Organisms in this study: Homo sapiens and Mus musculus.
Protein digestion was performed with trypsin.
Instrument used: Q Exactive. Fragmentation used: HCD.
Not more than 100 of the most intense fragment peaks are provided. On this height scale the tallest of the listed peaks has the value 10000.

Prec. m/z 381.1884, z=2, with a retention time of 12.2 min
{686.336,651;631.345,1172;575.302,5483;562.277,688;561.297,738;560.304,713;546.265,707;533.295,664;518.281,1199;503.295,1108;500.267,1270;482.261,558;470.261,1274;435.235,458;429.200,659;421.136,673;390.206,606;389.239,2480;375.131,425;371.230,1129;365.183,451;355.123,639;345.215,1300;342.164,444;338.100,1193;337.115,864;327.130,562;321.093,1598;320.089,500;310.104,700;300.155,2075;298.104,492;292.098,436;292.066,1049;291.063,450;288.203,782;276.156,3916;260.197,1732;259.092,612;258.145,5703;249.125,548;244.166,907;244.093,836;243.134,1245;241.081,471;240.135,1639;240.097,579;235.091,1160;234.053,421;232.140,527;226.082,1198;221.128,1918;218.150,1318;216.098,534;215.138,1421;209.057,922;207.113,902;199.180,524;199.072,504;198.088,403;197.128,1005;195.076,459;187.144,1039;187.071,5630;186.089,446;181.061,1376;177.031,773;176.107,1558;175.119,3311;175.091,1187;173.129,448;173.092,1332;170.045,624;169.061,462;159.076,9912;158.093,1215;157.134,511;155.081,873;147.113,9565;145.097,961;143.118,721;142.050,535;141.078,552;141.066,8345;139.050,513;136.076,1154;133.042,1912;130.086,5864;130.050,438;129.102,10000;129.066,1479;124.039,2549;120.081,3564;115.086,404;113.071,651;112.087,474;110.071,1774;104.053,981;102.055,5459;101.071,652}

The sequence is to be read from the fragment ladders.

Precursor record: m/z 381.1884 | charge 2+ | neutral mass 760.362 Da.

y fragments, read from the C-terminus, starting with one water and one proton (19.018):
y1 147.113: +128.095 = K
y2 276.156: +129.043 = E
y3 389.239: +113.083 = L/I
y4 518.281: +129.042 = E
y5 575.302: +57.021 = G
Interval from the last y ion to the full peptide (MH+): 186.07 = possibly W, or A + D, or E + G (order not shown)

b-ion ladder, read starting at the N-terminus, from a single proton (1.007):
b ion 187.071: +186.064 = possibly W, or A + D, or E + G (order not shown)
b ion 244.093: +57.022 = G

These singly charged ions give only part of the sequence: (186.064 Da)GELEK. L is written for L/I.

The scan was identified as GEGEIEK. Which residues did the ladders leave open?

- GE: calculated 186.064, observed 186.064
Whole peptide: calculated 760.360 Da, measured 760.362.

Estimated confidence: probable
Fragment annotation: E immonium 102.055, y(1)-18 129.102, y(1)-17 130.086, y(1) 147.113, a(2) 159.076, b(2)-18 169.061, b(2) 187.071, a(3) 216.098, b(3)-18 226.082, b(3) 244.093, y(2)-18 258.145, y(2) 276.156, internal GEI 300.155, b(4)-18 355.123, y(3)-18 371.230, y(3) 389.239, internal EGEI 429.200, y(4)-18 500.267, y(4) 518.281, y(5) 575.302, y(6)-18 686.336